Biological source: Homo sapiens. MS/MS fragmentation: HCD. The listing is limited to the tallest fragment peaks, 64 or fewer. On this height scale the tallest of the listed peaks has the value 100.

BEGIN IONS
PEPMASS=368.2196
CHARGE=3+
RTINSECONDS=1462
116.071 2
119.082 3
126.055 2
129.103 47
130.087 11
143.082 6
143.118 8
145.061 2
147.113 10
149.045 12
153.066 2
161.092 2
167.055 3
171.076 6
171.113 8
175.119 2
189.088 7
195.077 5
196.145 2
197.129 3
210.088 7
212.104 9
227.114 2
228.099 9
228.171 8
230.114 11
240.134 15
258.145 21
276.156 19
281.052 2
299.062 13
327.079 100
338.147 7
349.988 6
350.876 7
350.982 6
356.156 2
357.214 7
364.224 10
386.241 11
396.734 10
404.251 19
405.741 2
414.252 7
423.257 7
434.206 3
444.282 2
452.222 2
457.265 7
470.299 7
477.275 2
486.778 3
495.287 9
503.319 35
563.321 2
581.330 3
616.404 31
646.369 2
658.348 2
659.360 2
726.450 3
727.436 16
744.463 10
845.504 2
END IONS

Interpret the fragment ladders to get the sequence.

The precursor at m/z 368.2196, charge 3+, has a neutral mass of 1101.637 Da.

y ions read from the C-terminal end; the starting point is water plus a proton (19.018):
y1 147.113: +128.095 = K
y2 276.156: +129.043 = E
y3 404.251: +128.095 = K
y4 503.319: +99.068 = V
y5 616.404: +113.085 = L/I
y6 744.463: +128.059 = Q
y7 845.504: +101.041 = T
Delta mass, final y ion to intact peptide (MH+): 257.14 = a gap, perhaps E + K, or R + T

Together the steps give (257.14 Da)TQLVKEK, with each open stretch written as its mass. L = Leu or Ile.

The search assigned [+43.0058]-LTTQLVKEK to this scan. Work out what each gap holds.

257.14 = [+43.0058]-LT (calculated 257.138)
The whole peptide comes to 1101.639 Da, against 1101.637 measured.

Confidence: confident, 99%
Ion assignments:
  129.103 a1+
  130.087 y1-NH3+
  147.113 y1+
  212.104 int TQ-H2O
  228.171 int VK
  230.114 int TQ
  240.134 b2-H2O+
  258.145 b2+
  276.156 y2+
  357.214 int VKE
  364.224 y6-NH3++
  386.241 y3-H2O+
  404.251 y3+
  405.741 b7-NH3++
  414.252 b7++
  423.257 y7++
  470.299 int LVKE
  503.319 y4+
  616.404 y5+
  726.450 y6-H2O+
  727.436 y6-NH3+
  744.463 y6+
  845.504 y7+